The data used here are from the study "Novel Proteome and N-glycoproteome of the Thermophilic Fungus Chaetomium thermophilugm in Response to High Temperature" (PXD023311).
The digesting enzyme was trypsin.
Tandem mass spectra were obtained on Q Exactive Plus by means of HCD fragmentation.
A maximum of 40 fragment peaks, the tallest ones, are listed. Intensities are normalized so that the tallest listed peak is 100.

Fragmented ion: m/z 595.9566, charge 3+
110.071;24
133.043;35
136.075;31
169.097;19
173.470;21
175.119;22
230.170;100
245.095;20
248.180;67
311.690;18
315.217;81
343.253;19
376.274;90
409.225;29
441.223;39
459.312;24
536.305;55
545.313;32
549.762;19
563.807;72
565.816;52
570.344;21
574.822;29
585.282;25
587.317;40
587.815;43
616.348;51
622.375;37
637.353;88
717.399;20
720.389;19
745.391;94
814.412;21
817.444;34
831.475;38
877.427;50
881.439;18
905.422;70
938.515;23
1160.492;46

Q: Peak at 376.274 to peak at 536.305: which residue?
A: Gap of 160.031 observed, consistent with residue mass 160.031 for cysteine (C) with carbamidomethylation.

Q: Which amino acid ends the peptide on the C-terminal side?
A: Lysine, K.

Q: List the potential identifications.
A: (tmt)-VSEAEC(cam)PM(ox)TC(cam)K(tmt), probability 99%

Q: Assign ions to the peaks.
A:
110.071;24 unknown
133.043;35 C(cam) immonium
136.075;31 unknown
169.097;19 unknown
173.470;21 unknown
175.119;22 unknown
230.170;100 tag ion
245.095;20 unknown
248.180;67 unknown
311.690;18 unknown
315.217;81 unknown
343.253;19 unknown
376.274;90 y1
409.225;29 y5-CH4SO++
441.223;39 y5++
459.312;24 unknown
536.305;55 y2
545.313;32 b3
549.762;19 unknown
563.807;72 unknown
565.816;52 unknown
570.344;21 unknown
574.822;29 unknown
585.282;25 unknown
587.317;40 unknown
587.815;43 unknown
616.348;51 b4
622.375;37 unknown
637.353;88 y3
717.399;20 a5
720.389;19 y4-CH4SO
745.391;94 b5
814.412;21 unknown
817.444;34 y5-CH4SO
831.475;38 unknown
877.427;50 a6
881.439;18 y5
905.422;70 b6
938.515;23 unknown
1160.492;46 unknown

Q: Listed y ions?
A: y1, y2, y3 and y5.

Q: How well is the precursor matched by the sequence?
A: By calculation the m/z is 595.9577, which means an error of -1.8 ppm.